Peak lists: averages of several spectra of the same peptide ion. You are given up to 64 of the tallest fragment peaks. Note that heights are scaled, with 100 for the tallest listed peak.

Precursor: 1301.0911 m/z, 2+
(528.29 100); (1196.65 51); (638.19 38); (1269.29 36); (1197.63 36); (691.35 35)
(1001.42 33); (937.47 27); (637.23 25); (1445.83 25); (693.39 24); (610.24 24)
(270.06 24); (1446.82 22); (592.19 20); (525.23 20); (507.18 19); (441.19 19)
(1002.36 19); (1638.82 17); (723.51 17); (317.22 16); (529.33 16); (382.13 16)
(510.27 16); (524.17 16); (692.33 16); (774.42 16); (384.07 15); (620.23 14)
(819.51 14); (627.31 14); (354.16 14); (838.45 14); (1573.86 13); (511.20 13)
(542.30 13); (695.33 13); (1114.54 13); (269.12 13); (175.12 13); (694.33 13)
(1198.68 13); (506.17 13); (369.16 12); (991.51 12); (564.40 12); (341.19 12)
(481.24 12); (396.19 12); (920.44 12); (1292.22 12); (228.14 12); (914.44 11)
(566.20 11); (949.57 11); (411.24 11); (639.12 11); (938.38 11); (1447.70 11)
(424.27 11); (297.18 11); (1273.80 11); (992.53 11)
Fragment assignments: 317.22 = y3, 528.29 = y5, 691.35 = y6, 838.45 = y7, 1001.42 = y8, 1114.54 = y9, 270.06 = b3, 441.19 = b5, 542.30 = b6, 510.27 = y5-H2O, 424.27 = b5-NH3, 524.17 = b6-H2O, 525.23 = b6-NH3, 637.23 = b7-H2O, 638.19 = b7-NH3, 695.33 = b8-NH3, 627.31 = a7, 1292.22 = parent-H2O++, 529.33 = y5 isotope, 639.12 = b7-NH3 isotope, 692.33 = y6 isotope, 1002.36 = y8 isotope
Assignment: GPDGNTIGPSM(ox)GNSWIYM(ox)YPNGLK
Probability correct: 0.45
Not ruled out: GPDGNTIGPSMGNSW(ox)IYM(ox)YPNGLK - 0.45
The doubt is over which residue is modified.

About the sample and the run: The sample under study is from Zea mays. Peptides were fragmented with HCD. Low-resolution MS/MS; allow 0.5 m/z on fragment masses.